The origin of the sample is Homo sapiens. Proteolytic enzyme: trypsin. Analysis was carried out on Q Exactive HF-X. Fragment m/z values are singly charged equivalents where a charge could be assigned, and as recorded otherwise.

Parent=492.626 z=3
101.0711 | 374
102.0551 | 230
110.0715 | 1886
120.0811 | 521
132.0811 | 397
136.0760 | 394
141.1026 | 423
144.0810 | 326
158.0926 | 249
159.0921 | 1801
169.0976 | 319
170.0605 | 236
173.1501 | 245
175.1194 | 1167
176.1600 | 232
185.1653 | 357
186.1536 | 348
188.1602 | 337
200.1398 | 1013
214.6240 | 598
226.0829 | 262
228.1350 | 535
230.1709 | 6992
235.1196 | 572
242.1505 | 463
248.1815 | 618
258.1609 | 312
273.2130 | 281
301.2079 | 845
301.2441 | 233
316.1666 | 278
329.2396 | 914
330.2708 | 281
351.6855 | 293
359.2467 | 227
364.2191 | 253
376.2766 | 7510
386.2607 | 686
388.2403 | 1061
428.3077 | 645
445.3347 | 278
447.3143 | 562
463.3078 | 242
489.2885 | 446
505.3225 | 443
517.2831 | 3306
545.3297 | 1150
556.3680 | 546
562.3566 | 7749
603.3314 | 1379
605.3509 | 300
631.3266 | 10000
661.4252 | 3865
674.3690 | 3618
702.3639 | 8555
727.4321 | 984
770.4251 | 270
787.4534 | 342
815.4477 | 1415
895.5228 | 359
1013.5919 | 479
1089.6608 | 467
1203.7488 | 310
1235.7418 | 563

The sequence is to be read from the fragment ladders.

The neutral mass is 1474.856 Da for the 3+ precursor at m/z 492.626.

y fragments, read from the C-terminus, starting with one water and one proton (19.018):
y1 376.2766: +357.2588 = K(+229.16)
y2 562.3566: +186.0800 = W
y3 661.4252: +99.0686 = V
Whole peptide (MH+) minus the last y ion: 814.44 = an unassigned stretch

The b series is read from the N-terminus and starts from a proton (1.007):
b1 301.2079: +300.2006 = A with the terminal +229.16
b2 388.2403: +87.0324 = S
b3 517.2831: +129.0428 = E
b4 631.3266: +114.0435 = N
b5 702.3639: +71.0373 = A
b6 815.4477: +113.0838 = L/I
MH+ - H2O - last b ion: 642.41 = an unassigned stretch

Matched peptide: [+229.1629]-ASENAIVWK[+229.1629]. Calculated mass: 1474.855 Da. The masses do not tell L from I, so that choice is not read from the ladders.

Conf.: confident, 99%
Ions assigned: [(631.33, "b4"), (702.36, "b5"), (562.36, "y2"), (376.28, "y1"), (230.17, "cleaved tag"), (661.43, "y3"), (674.37, "a5"), (517.28, "b3"), (159.09, "imm. W"), (815.45, "b6"), (603.33, "a4"), (545.33, "y2-NH3"), (388.24, "b2"), (301.21, "b1"), (489.29, "a3"), (787.45, "a6"), (273.21, "a1"), (102.06, "imm. E"), (359.25, "y1-NH3")]